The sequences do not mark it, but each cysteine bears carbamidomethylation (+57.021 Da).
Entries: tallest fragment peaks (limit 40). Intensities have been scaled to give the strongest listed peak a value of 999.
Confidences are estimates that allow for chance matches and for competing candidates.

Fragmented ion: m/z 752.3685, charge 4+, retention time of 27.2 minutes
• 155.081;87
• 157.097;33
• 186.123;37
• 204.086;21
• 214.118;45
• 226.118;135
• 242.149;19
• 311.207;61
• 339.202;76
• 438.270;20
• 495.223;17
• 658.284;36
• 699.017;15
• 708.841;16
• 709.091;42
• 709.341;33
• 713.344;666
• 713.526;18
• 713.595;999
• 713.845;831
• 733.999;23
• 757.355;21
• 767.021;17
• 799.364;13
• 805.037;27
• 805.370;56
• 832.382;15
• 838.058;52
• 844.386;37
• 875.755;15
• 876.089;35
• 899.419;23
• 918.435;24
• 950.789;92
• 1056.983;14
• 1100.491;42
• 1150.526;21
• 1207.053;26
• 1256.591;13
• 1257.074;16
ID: GVPGAIVNVSSQCSQRAVTNHSVYCSTK
Est. probability: 90%
Calculated monoisotopic mass: 3005.4447 Da
Share of listed intensity explained: 82%
Backbone bonds with an ion: 13 of 27
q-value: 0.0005
Precursor neutral mass: 3005.445 Da
Order not shown by the fragments: G1-V2, S11-H21, C25-K28
Fragment annotation:
b2 157.097
y4 495.223
y5 658.284
y26^4 713.344
y26^4 13C 713.595
y26^4 13C2 713.845
y19^3 733.999
y6 757.355
y20^3 767.021
y21^3 805.037
y21^3 13C 805.370
y22^3 838.058
y7 844.386
y23^3 875.755
y23^3 13C 876.089
y24^3 899.419
y25^3 918.435
y26^3 950.789
y18^2 1056.983
y19^2 1100.491
y21^2 1207.053
y22^2 1256.591

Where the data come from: The proteins were cleaved with trypsin. The data were collected using HCD fragmentation.